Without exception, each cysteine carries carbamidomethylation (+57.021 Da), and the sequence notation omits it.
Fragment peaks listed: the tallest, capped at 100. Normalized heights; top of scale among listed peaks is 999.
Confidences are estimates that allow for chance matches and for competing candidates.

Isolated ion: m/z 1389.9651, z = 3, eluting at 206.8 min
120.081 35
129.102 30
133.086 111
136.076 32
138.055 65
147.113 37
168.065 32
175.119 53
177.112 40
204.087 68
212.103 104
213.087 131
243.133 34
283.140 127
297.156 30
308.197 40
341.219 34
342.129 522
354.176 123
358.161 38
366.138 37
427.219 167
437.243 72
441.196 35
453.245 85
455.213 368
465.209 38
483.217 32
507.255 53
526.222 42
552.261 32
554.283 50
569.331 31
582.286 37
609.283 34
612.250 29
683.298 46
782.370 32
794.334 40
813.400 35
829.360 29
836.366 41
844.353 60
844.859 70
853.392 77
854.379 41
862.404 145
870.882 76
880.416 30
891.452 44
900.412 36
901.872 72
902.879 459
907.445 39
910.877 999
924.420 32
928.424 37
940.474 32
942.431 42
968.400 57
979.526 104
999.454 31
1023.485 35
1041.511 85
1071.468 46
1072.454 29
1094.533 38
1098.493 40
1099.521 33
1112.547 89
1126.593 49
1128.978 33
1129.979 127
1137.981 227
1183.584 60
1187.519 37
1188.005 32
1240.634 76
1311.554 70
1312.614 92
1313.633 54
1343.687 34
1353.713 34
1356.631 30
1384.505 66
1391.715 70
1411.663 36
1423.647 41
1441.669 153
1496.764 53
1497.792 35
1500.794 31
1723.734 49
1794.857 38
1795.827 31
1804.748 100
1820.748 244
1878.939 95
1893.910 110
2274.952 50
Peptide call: LGLGIDEDEVAAEEPNAAVPDEIPPLEGDEDASRM[Dioxidation]EEVD
Confidence: 0.35
Not ruled out: n/a
Neutral mass: 4166.873 Da
Interpreted peaks:
internal PNA: 283.140
internal IPP: 308.197
b(4): 341.219
internal PDE: 342.129
internal PNAA: 354.176
internal IDE: 358.161
internal VPDE: 441.196
internal PNAAV: 453.245
internal PDEI: 455.213
b(6): 569.331
internal PPLEGD: 609.283
b(8): 813.400
y(16)-H2O^2+: 901.872
y(16)^2+: 910.877
y(8): 968.400
b(10): 1041.511
b(11)-H2O: 1094.533
b(11): 1112.547
y(20)-H2O^2+: 1128.978
y(20)^2+: 1137.981
b(12): 1183.584
y(21)^2+: 1187.519
y(12): 1384.505
b(14)-H2O: 1423.647
b(14): 1441.669
y(16): 1820.748
b(19): 1893.910
y(20): 2274.952

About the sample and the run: The sample was taken from Homo sapiens. Recorded for this sample: strain: SUM159; material: cancer cells; resistance: MZ1-resistant; extract: total proteome. enzyme=trypsin. How were the ions fragmented? By HCD.